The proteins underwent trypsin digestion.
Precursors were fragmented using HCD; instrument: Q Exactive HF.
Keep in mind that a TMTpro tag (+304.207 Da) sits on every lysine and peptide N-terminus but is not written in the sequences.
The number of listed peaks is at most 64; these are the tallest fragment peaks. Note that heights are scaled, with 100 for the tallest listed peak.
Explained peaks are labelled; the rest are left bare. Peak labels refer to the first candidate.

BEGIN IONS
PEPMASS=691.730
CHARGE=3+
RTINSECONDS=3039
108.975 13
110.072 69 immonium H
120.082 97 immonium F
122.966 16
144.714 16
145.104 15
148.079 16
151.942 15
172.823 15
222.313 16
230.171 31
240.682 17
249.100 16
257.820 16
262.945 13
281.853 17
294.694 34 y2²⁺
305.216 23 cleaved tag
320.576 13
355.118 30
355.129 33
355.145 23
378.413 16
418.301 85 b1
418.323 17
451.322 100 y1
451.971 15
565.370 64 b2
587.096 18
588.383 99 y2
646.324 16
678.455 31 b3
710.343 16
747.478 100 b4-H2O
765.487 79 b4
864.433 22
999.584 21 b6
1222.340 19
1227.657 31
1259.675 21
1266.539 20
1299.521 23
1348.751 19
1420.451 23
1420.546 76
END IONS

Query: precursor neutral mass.
In daltons, 2072.168, from (m/z − 1.00728) × 3.

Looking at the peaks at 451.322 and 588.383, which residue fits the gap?
The observed gap, 137.061, agrees with the residue mass of histidine (H), 137.059.

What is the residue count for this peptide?
Number of residues: 13.

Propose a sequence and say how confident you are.
LFLSFSGSDVQHK (secure, 99%)

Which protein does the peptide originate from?
Sorting nexin-8 (Snx8, Q8CFD4), residues 168 to 180.

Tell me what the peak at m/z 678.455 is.
At m/z 678.455: b3, corresponding to the first 3 residues (LFL), charge 1+.

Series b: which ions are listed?
b1, b2, b3, b4 and b6.

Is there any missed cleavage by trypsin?
No site was missed.